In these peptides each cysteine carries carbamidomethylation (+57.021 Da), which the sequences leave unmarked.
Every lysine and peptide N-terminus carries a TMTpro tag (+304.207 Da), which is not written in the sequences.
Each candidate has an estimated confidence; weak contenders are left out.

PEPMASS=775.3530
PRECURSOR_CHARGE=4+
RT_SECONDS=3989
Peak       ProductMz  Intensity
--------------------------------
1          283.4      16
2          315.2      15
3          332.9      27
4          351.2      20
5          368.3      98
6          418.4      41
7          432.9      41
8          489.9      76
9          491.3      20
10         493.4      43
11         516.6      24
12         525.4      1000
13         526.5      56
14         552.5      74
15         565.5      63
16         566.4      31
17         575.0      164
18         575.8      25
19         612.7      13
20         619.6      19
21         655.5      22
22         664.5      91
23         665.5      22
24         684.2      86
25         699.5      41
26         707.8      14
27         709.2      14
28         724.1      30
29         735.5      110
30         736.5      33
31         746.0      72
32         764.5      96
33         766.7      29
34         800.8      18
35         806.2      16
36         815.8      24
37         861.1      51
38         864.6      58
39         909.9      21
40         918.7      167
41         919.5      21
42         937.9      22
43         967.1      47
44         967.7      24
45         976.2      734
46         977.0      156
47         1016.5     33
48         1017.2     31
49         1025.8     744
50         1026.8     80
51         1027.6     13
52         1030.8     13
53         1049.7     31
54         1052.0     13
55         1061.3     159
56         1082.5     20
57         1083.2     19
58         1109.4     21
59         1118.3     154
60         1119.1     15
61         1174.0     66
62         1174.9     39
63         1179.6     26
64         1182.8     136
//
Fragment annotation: y7 (655.5), y14++ (699.5), y16++ +CY (861.1), y17++ +D (918.7), y18++ +D (976.2), y19++ +V (1025.8), y19+++ (684.2), y20++ +A (1061.3), y21++ +N (1118.3), y22++ +E (1182.8), b1 +L (418.4), b2 +M[Oxidation] (565.5), b3 +V (664.5), b4 +A (735.5), b4++ (368.3), b5 +E (864.6), b7 +NA (1049.7), b7++ (525.4), b2 isotope (566.4), b3 isotope (665.5), b4 isotope (736.5)
Peptide: LM[Oxidation]VAENAVDDCYCEDHGGSPVGLGGR (prob. 99%)
Modifications: oxidation on M2
Molecular formula: C121[13C]7H201N35[15N]2O46S3
Explained intensity: 70%
Bond coverage: 12 of 25
Order not fixed by the main ion series: C11-Y12, C13-S19, P20-R26

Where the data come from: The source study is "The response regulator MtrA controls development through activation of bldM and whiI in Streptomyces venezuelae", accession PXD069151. The analysed material came from Streptomyces venezuelae. Recorded for this sample: strain: NRRL B-65442; material: mycelium from agar colonies; time: 5 days; mixed channels: wild type and mtrA deletion, each on MYM agar and R2YE agar; genome: NZ_CP018074.1. Digestion protease: trypsin. Data were collected with CID fragmentation on Orbitrap Eclipse. The fragment scans are low resolution (about ±0.5 m/z).